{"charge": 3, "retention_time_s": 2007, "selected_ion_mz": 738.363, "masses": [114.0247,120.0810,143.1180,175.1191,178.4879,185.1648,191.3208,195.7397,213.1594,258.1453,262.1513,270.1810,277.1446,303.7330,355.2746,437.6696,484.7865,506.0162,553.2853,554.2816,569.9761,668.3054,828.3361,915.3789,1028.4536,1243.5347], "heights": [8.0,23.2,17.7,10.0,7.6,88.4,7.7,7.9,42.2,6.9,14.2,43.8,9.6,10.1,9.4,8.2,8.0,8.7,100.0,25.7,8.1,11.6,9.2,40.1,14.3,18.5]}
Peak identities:
- 175.1191: y1 +R
- 262.1513: y2 +S
- 553.2853: y5 +PGH
- 277.1446: y5++
- 668.3054: y6 +D
- 828.3361: y7 +C[Carbamidomethyl]
- 915.3789: y8 +S
- 1028.4536: y9 +L
- 1243.5347: y11 +NT
- 213.1594: b2 +IV
- 270.1810: b3 +G
- 185.1648: a2
- 258.1453: GIS internal
Possible sequences: {"IVGISSEGNLNTLSC[Carbamidomethyl]DPGHSR": "99%"}
Mods: carbamidomethylation on C15; Chemical formula: C90H149N29O34S; Calculated mass: 2212.0542 Da; Intensity explained: 73%; Bond coverage: 10 of 20; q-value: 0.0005; From protein: Transmembrane protein 131 (TMEM131, Q92545); Residues: 1174-1194; Taxon: Homo sapiens; Measured neutral mass: 2212.067 Da; Order taken from the database: I1-V2, I4-L10, N11-T12, P17-H19

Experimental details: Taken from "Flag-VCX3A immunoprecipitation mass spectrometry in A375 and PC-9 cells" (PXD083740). The origin of the sample is Homo sapiens. The sample: material: nuclear extract; genotype: doxycycline-inducible 3xFlag-VCX3A; extract: anti-Flag immunoprecipitate. The digest was prepared with trypsin. Mass spectrometer: Q Exactive HF. Fragmentation method: HCD.